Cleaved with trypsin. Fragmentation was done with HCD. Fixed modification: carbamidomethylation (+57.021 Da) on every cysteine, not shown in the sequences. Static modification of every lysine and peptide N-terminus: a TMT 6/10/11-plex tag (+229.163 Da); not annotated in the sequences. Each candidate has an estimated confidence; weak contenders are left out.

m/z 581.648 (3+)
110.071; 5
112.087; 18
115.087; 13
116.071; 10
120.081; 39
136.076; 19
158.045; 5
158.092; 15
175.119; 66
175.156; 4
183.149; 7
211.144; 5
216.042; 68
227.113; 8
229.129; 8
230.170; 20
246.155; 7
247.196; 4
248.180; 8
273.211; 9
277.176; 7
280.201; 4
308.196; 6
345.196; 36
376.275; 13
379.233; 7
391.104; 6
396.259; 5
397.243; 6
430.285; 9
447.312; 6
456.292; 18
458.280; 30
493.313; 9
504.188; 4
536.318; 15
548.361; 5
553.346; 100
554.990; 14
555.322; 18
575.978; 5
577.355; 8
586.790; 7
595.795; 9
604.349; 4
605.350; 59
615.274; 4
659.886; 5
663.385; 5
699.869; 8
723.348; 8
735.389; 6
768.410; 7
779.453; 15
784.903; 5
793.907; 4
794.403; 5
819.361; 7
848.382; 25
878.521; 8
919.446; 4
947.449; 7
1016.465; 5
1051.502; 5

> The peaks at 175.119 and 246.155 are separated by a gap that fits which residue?
Gap of 71.036 observed, consistent with residue mass 71.037 for alanine (A).

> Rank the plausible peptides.
DLFY[Phospho]VSRPPLAR [high]

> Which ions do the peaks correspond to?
{"R-NH3 immonium": 112.09, "F immonium": 120.08, "Y immonium": 136.08, "y1-NH3": 158.09, "y1": 175.12, "internal PL-CO": 183.15, "internal PL": 211.14, "Y(ph) immonium": 216.04, "y2-NH3": 229.13, "intact tag": 230.17, "y2": 246.16, "y5++": 277.18, "internal PPL": 308.20, "b1": 345.20, "internal PPLA": 379.23, "internal FY[Phospho]": 391.10, "a2": 430.29, "y4": 456.29, "b2": 458.28, "internal LFY[Phospho]": 504.19, "y5-NH3": 536.32, "y5": 553.35, "a3": 577.36, "b7-H2O++": 586.79, "b7++": 595.80, "b3": 605.35, "y11++": 699.87, "y7-NH3": 779.45, "b11++": 784.90, "b4": 848.38, "y8-NH3": 878.52, "a5": 919.45, "b5": 947.45, "b6-H2O": 1016.47}

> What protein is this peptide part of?
Ras/Rap GTPase-activating protein SynGAP (Syngap1, F6SEU4), residues 804 to 815.

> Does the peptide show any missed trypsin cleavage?
It has none.

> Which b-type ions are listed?
b1, b2, b3, b4, b5, b7 and b11.

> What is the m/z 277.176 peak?
The signal at m/z 277.176 is annotated y5++: the last 5 residues (PPLAR), charge 2+.